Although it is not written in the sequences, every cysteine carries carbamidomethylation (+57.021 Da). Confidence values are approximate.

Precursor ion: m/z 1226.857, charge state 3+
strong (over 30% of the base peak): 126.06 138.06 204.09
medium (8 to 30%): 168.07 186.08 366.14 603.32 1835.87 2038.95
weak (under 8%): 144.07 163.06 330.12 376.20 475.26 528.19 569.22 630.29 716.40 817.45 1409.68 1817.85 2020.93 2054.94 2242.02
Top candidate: WTNDLGSNMTIGAVNSR plus an N-glycan near 1841 Da; its composition is open, taking the precursor as the M+2 isotope peak - fairly high, 90%
Ions assigned:
376.20  y3
475.26  y4
603.32  y6
716.40  y7
817.45  y8
630.29  b5
138.06  HexNAc fragment
144.07  HexNAc fragment
168.07  HexNAc-2H2O
186.08  HexNAc-H2O
204.09  HexNAc
366.14  HexHexNAc
528.19  Hex2HexNAc
1835.87  Y0
2038.95  Y1
2242.02  Y2

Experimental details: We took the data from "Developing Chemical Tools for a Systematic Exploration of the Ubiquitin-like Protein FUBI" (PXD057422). Species sampled: Homo sapiens. Sample conditions: strain: HEK293T; material: cell lysate pulldown; extract: neutravidin affinity pulldown. Digestion was done with trypsin. Spectra from Orbitrap Exploris 480. Where isotope peaks gave a fragment's charge, it was converted to its singly charged m/z.